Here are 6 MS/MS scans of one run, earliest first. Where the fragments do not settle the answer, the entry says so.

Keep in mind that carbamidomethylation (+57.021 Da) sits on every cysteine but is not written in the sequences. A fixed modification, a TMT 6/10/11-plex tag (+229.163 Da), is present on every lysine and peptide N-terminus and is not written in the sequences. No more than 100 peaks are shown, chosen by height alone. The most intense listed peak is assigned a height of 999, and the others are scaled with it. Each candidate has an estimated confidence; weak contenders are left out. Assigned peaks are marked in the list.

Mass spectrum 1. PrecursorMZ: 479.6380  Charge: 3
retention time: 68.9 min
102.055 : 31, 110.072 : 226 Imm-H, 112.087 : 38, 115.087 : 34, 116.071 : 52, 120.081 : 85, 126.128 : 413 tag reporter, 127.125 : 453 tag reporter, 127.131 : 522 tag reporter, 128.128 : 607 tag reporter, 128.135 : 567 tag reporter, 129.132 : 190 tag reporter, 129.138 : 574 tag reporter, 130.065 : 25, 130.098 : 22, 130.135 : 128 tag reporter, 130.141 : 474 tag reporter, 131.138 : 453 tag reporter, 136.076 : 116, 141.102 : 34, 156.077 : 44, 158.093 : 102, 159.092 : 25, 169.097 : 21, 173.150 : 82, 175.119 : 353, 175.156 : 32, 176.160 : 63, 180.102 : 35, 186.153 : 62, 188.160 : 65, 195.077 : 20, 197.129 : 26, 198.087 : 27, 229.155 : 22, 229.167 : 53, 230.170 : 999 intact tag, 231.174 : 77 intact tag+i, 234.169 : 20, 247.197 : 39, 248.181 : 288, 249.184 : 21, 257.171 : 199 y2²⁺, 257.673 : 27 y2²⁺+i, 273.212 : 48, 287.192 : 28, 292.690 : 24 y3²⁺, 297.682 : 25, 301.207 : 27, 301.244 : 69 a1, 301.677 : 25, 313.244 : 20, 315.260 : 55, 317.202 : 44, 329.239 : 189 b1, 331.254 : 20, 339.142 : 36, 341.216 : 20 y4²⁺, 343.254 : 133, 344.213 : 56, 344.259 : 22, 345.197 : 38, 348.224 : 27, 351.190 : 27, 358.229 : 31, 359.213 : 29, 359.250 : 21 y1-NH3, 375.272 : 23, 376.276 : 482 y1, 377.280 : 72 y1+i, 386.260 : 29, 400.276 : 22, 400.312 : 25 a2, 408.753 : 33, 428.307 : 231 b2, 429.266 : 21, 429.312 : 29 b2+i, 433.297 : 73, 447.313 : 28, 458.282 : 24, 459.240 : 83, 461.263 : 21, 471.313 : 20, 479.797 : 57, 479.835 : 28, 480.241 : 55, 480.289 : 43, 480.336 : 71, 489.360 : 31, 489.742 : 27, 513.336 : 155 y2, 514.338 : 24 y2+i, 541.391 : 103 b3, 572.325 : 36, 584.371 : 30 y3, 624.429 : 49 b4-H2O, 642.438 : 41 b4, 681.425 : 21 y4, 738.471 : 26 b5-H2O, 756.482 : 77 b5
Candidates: {"VVLTNPAHK": "95%"}
Elemental formula: C60[13C]8H115N15[15N]2O16 | Explained intensity: 70% | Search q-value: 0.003 | Observed mass: 1435.892 Da

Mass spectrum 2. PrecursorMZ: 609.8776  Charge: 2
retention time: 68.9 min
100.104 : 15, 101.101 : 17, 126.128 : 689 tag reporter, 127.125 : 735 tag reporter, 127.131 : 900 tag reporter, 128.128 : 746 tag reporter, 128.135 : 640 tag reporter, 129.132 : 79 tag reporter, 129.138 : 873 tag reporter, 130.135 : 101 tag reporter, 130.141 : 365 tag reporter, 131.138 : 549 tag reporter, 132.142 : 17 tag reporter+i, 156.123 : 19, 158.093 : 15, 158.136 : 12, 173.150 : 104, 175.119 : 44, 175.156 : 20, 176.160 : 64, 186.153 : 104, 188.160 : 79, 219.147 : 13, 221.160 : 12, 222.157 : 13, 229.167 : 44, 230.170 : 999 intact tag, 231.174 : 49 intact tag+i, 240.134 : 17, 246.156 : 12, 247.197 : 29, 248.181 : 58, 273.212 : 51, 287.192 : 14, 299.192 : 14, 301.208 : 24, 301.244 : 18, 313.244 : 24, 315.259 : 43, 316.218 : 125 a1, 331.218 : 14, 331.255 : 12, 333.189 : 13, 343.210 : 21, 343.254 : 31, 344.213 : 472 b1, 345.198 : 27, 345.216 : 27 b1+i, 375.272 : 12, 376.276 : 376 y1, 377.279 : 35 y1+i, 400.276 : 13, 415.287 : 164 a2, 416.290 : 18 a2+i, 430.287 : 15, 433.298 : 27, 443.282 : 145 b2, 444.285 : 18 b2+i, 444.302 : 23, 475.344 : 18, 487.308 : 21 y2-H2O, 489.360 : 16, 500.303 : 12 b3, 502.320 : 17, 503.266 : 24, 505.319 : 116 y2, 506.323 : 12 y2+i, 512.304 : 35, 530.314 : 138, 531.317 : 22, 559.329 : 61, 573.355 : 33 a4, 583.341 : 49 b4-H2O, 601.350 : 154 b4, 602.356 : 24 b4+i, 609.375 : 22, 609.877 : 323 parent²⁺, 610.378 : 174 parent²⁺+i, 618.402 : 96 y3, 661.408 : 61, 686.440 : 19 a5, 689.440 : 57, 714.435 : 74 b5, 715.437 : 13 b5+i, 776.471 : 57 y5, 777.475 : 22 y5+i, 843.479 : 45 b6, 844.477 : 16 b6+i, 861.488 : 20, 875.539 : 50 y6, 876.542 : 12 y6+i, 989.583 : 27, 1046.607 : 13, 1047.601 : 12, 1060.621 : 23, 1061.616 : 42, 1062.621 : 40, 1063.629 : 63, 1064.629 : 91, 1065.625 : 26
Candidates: {"NVGTLEK": "35%", "NGVTLEK": "10%"}
Observed mass: 1217.741 Da

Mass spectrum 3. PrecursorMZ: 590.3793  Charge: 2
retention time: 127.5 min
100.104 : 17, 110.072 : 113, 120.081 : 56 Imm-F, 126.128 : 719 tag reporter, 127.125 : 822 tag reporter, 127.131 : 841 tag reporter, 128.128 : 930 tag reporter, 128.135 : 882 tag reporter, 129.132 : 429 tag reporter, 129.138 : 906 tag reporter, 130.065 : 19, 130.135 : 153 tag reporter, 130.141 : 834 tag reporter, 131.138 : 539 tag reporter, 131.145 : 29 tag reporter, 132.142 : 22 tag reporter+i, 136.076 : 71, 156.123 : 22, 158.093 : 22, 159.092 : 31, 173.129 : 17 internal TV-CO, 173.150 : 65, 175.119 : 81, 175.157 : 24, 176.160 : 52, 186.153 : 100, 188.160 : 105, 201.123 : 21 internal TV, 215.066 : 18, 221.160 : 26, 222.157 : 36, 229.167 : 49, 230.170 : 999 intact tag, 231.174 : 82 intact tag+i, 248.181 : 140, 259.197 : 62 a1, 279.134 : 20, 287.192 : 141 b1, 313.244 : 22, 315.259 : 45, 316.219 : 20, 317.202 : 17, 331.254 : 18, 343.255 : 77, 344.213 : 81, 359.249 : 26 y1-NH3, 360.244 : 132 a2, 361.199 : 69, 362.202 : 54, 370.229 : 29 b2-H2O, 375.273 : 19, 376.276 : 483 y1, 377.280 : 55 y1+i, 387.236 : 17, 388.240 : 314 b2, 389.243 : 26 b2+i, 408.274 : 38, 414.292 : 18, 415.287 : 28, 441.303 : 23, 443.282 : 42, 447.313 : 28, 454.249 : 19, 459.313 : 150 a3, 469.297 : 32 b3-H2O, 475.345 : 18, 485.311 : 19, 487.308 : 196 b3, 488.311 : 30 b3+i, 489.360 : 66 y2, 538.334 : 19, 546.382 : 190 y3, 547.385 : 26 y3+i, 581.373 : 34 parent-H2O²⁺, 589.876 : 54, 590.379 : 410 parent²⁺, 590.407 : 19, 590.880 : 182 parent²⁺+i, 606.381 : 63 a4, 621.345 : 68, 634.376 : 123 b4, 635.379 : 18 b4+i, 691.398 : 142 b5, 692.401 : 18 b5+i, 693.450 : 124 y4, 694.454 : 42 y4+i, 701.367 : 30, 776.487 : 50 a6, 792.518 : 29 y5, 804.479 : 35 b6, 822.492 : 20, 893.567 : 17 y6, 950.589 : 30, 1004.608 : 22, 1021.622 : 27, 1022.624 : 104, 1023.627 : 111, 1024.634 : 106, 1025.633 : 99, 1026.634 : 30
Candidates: {"GTVFGLK": "95%"}
Elemental formula: C50[13C]8H96N10[15N]2O13 | Explained intensity: 83% | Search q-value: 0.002 | Protein: coproporphyrinogen oxidase (CPO, R1BIJ4) | Residues: 330-336 | Taxon: Emiliania huxleyi | Observed mass: 1178.744 Da

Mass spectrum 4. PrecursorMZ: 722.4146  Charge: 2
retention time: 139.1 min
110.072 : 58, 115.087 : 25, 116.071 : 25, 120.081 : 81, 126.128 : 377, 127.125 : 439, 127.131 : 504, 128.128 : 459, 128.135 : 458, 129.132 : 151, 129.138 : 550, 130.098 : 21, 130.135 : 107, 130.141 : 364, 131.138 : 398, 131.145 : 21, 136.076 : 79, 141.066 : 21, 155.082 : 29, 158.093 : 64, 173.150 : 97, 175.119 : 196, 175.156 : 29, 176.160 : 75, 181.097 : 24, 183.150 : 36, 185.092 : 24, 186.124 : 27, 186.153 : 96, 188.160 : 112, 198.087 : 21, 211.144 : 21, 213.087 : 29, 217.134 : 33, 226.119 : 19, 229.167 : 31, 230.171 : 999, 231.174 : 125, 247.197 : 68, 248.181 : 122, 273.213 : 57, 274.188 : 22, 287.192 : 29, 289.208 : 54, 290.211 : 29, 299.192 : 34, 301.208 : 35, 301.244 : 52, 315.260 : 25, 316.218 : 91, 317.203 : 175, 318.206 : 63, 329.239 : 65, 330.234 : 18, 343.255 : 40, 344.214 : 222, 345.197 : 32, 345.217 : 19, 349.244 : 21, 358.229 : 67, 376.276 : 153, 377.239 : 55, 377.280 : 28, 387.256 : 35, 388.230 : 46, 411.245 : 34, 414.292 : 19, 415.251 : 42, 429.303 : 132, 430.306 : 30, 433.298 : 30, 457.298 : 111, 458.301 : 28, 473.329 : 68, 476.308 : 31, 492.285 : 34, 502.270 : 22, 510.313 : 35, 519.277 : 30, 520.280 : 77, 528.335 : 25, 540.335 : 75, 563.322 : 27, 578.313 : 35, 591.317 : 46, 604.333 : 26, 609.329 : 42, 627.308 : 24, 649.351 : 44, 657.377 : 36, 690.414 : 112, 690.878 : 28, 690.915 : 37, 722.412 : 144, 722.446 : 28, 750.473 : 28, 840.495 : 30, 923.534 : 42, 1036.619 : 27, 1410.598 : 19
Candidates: no reliable match
Observed mass: 1442.815 Da

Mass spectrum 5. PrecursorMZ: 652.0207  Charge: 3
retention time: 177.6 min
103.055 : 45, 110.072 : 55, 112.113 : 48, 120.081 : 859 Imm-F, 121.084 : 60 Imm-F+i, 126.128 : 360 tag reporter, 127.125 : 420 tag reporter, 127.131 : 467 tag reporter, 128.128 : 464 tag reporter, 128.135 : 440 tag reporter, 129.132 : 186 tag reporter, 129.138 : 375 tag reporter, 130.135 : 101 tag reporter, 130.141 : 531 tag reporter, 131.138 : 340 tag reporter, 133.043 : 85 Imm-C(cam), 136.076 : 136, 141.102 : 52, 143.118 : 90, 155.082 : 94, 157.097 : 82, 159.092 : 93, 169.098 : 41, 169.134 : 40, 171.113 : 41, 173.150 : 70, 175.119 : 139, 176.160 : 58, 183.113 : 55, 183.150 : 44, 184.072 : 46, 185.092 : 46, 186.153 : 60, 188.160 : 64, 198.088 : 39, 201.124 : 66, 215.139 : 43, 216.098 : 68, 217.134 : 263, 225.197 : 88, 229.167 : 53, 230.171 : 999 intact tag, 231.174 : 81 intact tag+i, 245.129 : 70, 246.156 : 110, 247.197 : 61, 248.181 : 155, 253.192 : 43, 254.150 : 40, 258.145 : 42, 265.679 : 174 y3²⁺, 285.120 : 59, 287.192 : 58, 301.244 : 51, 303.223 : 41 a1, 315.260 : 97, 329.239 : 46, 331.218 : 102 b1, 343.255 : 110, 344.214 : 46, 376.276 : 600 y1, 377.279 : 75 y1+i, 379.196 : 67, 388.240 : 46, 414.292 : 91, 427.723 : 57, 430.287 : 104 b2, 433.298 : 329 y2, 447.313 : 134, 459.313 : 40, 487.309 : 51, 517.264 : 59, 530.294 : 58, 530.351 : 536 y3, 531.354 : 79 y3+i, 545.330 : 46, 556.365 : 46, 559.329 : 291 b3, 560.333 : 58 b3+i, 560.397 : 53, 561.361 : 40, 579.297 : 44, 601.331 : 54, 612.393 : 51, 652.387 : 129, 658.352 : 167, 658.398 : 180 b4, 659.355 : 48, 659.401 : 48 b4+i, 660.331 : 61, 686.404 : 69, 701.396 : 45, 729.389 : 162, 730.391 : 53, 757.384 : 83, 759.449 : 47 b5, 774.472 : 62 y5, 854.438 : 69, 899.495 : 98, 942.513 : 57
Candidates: {"TVEVTNCFPFPGK": "85%", "GGWAGALGISPPGVEEAR with an M+1 precursor": "5%"}
Elemental formula: C84[13C]8H142N18[15N]2O24S | Explained intensity: 63% | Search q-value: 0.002 | Observed mass: 1953.040 Da

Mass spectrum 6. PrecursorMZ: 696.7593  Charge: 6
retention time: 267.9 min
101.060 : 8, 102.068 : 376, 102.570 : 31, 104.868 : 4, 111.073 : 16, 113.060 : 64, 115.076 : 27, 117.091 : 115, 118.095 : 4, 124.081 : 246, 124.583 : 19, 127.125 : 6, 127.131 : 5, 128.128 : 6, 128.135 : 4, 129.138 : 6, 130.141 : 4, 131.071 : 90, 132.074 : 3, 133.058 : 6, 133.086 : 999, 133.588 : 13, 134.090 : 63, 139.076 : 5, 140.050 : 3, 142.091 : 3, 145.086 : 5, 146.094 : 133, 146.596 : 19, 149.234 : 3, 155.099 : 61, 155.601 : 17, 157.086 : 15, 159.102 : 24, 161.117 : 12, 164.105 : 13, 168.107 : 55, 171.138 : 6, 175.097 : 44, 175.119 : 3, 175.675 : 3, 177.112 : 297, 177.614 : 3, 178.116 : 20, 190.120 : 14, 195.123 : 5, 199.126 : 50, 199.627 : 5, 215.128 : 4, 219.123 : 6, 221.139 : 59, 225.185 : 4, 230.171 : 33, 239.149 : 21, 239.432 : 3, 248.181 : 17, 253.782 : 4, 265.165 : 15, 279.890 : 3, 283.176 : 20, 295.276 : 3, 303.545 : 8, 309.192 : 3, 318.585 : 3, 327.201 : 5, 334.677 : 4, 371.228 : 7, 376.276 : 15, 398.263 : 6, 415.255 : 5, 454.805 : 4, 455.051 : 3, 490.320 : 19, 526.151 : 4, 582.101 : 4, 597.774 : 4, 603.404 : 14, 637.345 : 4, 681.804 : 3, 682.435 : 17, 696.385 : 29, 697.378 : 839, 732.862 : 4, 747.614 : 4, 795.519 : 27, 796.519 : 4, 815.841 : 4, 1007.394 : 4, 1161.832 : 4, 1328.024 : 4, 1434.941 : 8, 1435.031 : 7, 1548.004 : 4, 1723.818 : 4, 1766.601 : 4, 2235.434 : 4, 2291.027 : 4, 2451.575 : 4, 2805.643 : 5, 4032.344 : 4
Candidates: no peptide assigned
Observed mass: 4174.512 Da

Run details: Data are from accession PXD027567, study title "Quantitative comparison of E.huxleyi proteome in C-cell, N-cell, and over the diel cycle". Biological source: Emiliania huxleyi. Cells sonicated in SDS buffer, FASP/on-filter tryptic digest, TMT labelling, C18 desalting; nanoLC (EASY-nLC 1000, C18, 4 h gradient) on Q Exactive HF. The protein sample was treated with trypsin for digestion. The instrument in this experiment was Q Exactive HF; ions were fragmented by HCD.